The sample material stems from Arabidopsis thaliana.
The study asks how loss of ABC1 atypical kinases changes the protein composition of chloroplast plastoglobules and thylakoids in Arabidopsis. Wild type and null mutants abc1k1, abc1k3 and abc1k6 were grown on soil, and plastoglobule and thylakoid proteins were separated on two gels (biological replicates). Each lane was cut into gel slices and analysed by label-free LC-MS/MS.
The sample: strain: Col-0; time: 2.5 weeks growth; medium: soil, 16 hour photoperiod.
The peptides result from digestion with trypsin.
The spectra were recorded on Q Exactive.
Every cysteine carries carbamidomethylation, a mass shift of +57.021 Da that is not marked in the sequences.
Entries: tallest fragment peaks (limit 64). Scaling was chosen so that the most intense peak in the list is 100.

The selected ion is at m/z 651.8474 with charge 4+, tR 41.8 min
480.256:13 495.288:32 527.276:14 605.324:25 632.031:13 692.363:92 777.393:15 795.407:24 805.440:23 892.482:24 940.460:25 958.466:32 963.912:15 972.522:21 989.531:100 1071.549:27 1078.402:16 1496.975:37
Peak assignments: 480.26 [b4] | 527.28 [b9-H2O++] | 605.32 [y5] | 692.36 [y6] | 777.39 [b7-H2O] | 795.41 [b7] | 805.44 [y7] | 892.48 [y8] | 940.46 [b8-H2O] | 958.47 [b8] | 989.53 [y9] | 1071.55 [b9]
Match: TQHLDLSYLLSSVGTPSLSSTEIR
ID confidence: 0.90
Share of listed intensity explained: 76%; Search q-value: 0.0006; Order not shown by the fragments: T1-L4, D5-S7, L10-T15, S20-R24